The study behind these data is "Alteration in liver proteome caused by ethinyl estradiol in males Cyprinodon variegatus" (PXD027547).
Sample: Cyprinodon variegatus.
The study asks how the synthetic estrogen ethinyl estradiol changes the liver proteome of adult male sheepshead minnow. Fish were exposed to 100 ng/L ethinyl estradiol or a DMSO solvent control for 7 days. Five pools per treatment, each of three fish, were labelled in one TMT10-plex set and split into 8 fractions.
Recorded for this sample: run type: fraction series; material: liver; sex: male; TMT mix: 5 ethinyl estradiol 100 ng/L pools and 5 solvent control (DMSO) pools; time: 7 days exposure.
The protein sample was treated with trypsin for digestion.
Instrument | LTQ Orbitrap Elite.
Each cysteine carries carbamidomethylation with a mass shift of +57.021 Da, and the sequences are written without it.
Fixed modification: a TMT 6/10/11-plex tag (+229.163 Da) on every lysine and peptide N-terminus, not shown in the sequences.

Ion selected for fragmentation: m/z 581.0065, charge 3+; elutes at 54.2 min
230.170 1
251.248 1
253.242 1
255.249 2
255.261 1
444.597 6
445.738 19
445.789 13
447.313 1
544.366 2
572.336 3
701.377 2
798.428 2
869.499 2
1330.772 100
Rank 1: RADEPVTAQPAK, probability 90%
Elemental formula: C70[13C]8H131N19[15N]2O23
Calculated mass: 1739.9936 Da
Explained intensity: 7%
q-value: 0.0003
From protein: LLGL scribble cell polarity complex component 2 (A0A3Q2DP60)
Location: 669-680
Order not fixed by the main ion series: R1-D3, V6-Q9, A11-K12
Ion assignments:
* 447.313 = y2 +AK
* 544.366 = y3 +P
* 572.336 = b3 +RAD
* 701.377 = b4 +E
* 798.428 = b5 +P
* 230.170 = whole tag